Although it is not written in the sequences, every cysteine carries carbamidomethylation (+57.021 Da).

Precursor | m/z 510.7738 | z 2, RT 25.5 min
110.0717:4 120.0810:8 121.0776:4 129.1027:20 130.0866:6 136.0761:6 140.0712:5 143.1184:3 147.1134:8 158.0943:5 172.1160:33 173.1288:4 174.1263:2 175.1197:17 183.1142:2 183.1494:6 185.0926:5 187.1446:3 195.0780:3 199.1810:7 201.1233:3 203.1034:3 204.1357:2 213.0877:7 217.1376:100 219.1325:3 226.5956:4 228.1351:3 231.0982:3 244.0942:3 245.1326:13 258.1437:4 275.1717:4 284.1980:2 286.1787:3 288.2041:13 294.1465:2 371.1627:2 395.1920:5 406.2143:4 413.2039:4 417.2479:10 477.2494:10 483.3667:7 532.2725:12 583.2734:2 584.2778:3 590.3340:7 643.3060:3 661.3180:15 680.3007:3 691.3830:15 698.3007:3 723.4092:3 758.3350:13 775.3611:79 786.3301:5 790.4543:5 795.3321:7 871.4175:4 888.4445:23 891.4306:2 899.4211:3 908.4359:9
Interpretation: ETVTLAMQK
P(correct): 90%
Calculated mass: 1019.5321 Da
Mass error: +0.9 ppm
Bonds covered: 7 of 8
Observed mass: 1019.533 Da
Annotated peaks: 129.1027 -> y1-H2O, 130.0866 -> y1-NH3, 147.1134 -> y1, 203.1034 -> a2, 213.0877 -> b2-H2O, 231.0982 -> b2, 258.1437 -> y2-NH3, 275.1717 -> y2, 406.2143 -> y3, 413.2039 -> b4-H2O, 477.2494 -> y4, 590.3340 -> y5, 691.3830 -> y6, 790.4543 -> y7

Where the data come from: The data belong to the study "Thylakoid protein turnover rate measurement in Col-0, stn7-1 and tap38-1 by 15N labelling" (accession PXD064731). Sample species: Arabidopsis thaliana. Recorded for this sample: strain: Col-0; genotype: wild type; treatment: 15N metabolic labelling. The protease here was trypsin. Precursors were fragmented using HCD; instrument: Orbitrap Exploris 240.